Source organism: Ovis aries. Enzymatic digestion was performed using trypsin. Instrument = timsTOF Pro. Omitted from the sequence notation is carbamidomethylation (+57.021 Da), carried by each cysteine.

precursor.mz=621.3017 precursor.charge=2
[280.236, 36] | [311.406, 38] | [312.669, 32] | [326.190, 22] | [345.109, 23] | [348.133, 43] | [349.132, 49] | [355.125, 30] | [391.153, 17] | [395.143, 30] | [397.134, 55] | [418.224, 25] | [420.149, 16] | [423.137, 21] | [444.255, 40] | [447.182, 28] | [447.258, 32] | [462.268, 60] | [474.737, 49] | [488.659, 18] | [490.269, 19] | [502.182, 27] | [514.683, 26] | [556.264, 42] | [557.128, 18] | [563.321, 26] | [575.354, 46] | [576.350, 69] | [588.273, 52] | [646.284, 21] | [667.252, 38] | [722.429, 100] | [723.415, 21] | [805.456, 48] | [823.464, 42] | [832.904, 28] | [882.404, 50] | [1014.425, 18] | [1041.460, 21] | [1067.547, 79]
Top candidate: SSDETFITVSR - confident
Mods: none
Formula: C52H84N14O21
Theoretical neutral mass: 1240.5935 Da
Mass error: -3.8 ppm
Matched intensity: 33%
Backbone bonds with an ion: 5 of 10
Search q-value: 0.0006
Peak annotations: 444.255 y_4-H2O, 462.268 y_4, 502.182 b_5-H2O, 575.354 y_5, 667.252 b_6, 722.429 y_6, 805.456 y_7-H2O, 823.464 y_7, 1067.547 y_9